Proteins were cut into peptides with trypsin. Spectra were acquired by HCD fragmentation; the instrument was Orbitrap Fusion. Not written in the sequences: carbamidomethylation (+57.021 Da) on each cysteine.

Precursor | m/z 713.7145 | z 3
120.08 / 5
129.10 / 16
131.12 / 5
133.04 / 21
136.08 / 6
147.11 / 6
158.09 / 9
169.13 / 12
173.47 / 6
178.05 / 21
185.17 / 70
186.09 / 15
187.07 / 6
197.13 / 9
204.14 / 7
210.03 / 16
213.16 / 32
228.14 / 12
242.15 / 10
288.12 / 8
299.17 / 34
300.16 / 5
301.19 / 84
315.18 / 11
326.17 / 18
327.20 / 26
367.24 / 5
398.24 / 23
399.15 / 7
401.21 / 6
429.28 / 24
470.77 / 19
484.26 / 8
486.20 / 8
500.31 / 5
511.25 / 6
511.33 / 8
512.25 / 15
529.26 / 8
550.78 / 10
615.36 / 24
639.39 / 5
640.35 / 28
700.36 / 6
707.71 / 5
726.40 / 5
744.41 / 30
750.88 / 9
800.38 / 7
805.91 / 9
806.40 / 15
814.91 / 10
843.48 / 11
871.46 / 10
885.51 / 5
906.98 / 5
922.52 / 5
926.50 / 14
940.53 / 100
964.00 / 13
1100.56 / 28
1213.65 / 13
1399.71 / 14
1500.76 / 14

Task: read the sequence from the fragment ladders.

For precursor m/z 713.7145 and charge 3+: neutral mass 2138.122 Da.

For the y series, read from the C-terminus and start from water plus a proton (19.018):
y1 147.11: +128.09 = K
y2 204.14: +57.03 = G
y3 301.19: +97.05 = P
y4 429.28: +128.09 = K
y5 615.36: +186.08 = W
y6 744.41: +129.05 = E
y7 843.48: +99.07 = V
y8 940.53: +97.05 = P
y9 1100.56: +160.03 = C(+57.02)
y10 1213.65: +113.09 = L/I
y ion 1399.71: +186.06 = a mass that would fit W, or A + D, or E + G
y ion 1500.76: +101.05 = T
From the final y ion to the whole peptide (MH+): 638.37 = an unresolved gap

Beginning at a proton (1.007), read the b ions from the N-terminus:
b2 213.16: +212.15 = a mass that would fit L/I + V
b3 327.20: +114.04 = N
b4 398.24: +71.04 = A
b5 511.33: +113.09 = L/I
b6 639.39: +128.06 = Q
b ion 926.50: +287.11 = a mass that would fit T + W

Result: (212.15 Da)NALQT(186.06 Da)LCPVEWKPGK, incomplete where a mass is shown. Each L may be isoleucine.

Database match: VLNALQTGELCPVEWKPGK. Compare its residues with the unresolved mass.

VL weighs 212.152, for the gap of 212.15.
GE weighs 186.064, for the gap of 186.06.
The whole peptide comes to 2138.119 Da, against 2138.122 measured.

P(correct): 99%
Matched peaks:
| m/z | ion |
|---|---|
| 129.10 | y_1-18 |
| 133.04 | imm C(cam) |
| 147.11 | y_1 |
| 158.09 | int. NA-28 |
| 169.13 | int. PV-28 |
| 185.17 | a_2 |
| 186.09 | int. NA |
| 187.07 | int. GE |
| 197.13 | int. PV |
| 204.14 | y_2 |
| 213.16 | b_2 |
| 228.14 | int. LN |
| 242.15 | int. LQ |
| 288.12 | int. TGE |
| 299.17 | int. LNA |
| 300.16 | int. GEL |
| 301.19 | y_3 |
| 315.18 | int. WK |
| 326.17 | int. PVE |
| 327.20 | b_3 |
| 398.24 | b_4 |
| 401.21 | int. TGEL |
| 429.28 | y_4 |
| 470.77 | y_8^2 |
| 486.20 | int. CPVE |
| 511.33 | b_5 |
| 512.25 | int. PVEW |
| 550.78 | y_9^2 |
| 615.36 | y_5 |
| 639.39 | b_6 |
| 640.35 | int. PVEWK |
| 700.36 | y_12^2 |
| 726.40 | y_6-18 |
| 744.41 | y_6 |
| 750.88 | y_13^2 |
| 805.91 | y_14-18^2 |
| 806.40 | y_14-17^2 |
| 814.91 | y_14^2 |
| 843.48 | y_7 |
| 871.46 | y_15^2 |
| 906.98 | y_16^2 |
| 922.52 | y_8-18 |
| 926.50 | b_9 |
| 940.53 | y_8 |
| 964.00 | y_17^2 |
| 1100.56 | y_9 |
| 1213.65 | y_10 |
| 1399.71 | y_12 |
| 1500.76 | y_13 |